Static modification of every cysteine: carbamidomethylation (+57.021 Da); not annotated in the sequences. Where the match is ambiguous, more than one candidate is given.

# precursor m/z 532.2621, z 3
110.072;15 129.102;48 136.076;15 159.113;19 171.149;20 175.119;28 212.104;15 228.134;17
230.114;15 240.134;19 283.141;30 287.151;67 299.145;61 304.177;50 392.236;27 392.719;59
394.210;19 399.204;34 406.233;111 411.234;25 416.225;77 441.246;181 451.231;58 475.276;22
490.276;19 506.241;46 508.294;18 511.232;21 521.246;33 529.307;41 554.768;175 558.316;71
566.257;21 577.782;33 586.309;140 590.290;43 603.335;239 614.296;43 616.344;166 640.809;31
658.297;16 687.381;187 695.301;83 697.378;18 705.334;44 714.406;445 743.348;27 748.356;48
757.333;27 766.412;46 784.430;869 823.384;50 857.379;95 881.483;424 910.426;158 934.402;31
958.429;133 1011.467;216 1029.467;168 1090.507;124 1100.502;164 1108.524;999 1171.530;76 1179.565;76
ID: VSGATAPTSKEDFER
Match confidence: confident, 99%
Chemical formula: C67H107N19O26; Calculated monoisotopic mass: 1593.7635 Da; Precursor mass error: +0.6 ppm; Bond coverage: 10 of 14; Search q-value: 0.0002; Source protein: Suppressor of forked domain-containing protein (PPAR00522_LOCUS9007, A0A7S0UYL4); Protein positions: 217-231; Order not fixed by the main ion series: S2-A4, S9-K10, F13-E14
Peak identities:
110.072;15 [unknown] 129.102;48 [unknown] 136.076;15 [unknown] 159.113;19 [a2+] 171.149;20 [unknown] 175.119;28 [y1+] 212.104;15 [int GAT-H2O] 228.134;17 [unknown]
230.114;15 [int GAT] 240.134;19 [unknown] 283.141;30 [unknown] 287.151;67 [unknown] 299.145;61 [unknown] 304.177;50 [unknown] 392.236;27 [unknown] 392.719;59 [unknown]
394.210;19 [unknown] 399.204;34 [unknown] 406.233;111 [unknown] 411.234;25 [unknown] 416.225;77 [unknown] 441.246;181 [unknown] 451.231;58 [y3+] 475.276;22 [unknown]
490.276;19 [unknown] 506.241;46 [y8++] 508.294;18 [unknown] 511.232;21 [unknown] 521.246;33 [unknown] 529.307;41 [unknown] 554.768;175 [y9++] 558.316;71 [unknown]
566.257;21 [y4+] 577.782;33 [unknown] 586.309;140 [unknown] 590.290;43 [y10++] 603.335;239 [unknown] 614.296;43 [unknown] 616.344;166 [unknown] 640.809;31 [y11++]
658.297;16 [unknown] 687.381;187 [unknown] 695.301;83 [y5+] 697.378;18 [unknown] 705.334;44 [unknown] 714.406;445 [unknown] 743.348;27 [unknown] 748.356;48 [y14++]
757.333;27 [unknown] 766.412;46 [unknown] 784.430;869 [unknown] 823.384;50 [unknown] 857.379;95 [unknown] 881.483;424 [unknown] 910.426;158 [y7+] 934.402;31 [unknown]
958.429;133 [unknown] 1011.467;216 [y8+] 1029.467;168 [unknown] 1090.507;124 [y9-H2O+] 1100.502;164 [unknown] 1108.524;999 [y9+] 1171.530;76 [unknown] 1179.565;76 [y10+]

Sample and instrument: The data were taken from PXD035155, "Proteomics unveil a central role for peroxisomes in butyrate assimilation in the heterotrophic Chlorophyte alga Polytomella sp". Source organism: Polytomella sp. SAG 198.80. Recorded for this sample: strain: SAG 198.80; material: cells; medium: HBP medium with butyrate (1 gC/L); time: exponential growth phase. Digestion was done with trypsin. Analysis was carried out on Q Exactive HF.